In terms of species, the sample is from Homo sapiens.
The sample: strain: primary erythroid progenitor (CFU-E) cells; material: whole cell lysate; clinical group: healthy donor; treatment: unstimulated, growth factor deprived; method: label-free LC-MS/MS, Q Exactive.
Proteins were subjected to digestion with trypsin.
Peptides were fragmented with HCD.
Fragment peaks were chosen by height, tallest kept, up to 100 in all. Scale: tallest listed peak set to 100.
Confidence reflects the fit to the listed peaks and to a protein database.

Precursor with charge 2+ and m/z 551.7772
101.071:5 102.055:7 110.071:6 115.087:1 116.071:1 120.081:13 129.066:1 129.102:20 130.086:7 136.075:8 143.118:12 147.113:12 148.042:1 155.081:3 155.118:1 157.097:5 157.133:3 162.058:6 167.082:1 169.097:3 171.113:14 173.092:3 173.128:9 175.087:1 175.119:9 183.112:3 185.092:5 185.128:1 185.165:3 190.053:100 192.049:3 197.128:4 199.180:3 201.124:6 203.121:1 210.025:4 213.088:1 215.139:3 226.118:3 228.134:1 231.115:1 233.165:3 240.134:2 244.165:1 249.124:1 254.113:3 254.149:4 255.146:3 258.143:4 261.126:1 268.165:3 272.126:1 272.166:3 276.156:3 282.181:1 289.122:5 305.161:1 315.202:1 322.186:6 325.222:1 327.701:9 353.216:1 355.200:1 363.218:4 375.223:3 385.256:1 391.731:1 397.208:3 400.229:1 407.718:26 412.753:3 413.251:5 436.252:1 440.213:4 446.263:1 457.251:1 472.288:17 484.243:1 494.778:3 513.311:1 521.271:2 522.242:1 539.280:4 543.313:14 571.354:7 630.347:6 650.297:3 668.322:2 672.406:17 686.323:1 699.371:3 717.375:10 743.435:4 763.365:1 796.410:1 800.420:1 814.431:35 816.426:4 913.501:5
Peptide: [Acetyl]-M[Oxidation]VPSSPAVEK
Match confidence: 0.99
PTMs: acetylation on the N-terminus and oxidation on M1; Monoisotopic mass: 1101.5376 Da; Cleavages seen: 9 of 9; Source protein: Reduced folate transporter (SLC19A1, P41440); Precursor neutral mass: 1101.540 Da; Order taken from the database: none
Fragment annotation:
* 102.055 = immonium E
* 129.102 = y1-H2O
* 130.086 = y1-NH3
* 143.118 = int(AV-CO)
* 147.113 = y1
* 157.097 = int(PS-CO)
* 162.058 = a1
* 167.082 = int(PS-H2O)
* 169.097 = int(PA)
* 171.113 = int(AV)
* 185.092 = int(PS)
* 190.053 = b1
* 197.128 = int(VP)
* 254.113 = int(PSS-H2O)
* 258.143 = y2-H2O
* 261.126 = a2
* 268.165 = int(PAV)
* 272.126 = int(PSS)
* 276.156 = y2
* 289.122 = b2
* 355.200 = int(SPAV)
* 375.223 = y3
* 397.208 = int(PAVE)
* 407.718 = y8(2+)
* 440.213 = int(PSSPA)
* 446.263 = y4
* 457.251 = y9(2+)
* 539.280 = int(PSSPAV)
* 543.313 = y5
* 630.347 = y6
* 699.371 = y7-H2O
* 717.375 = y7
* 796.410 = y8-H2O
* 814.431 = y8
* 913.501 = y9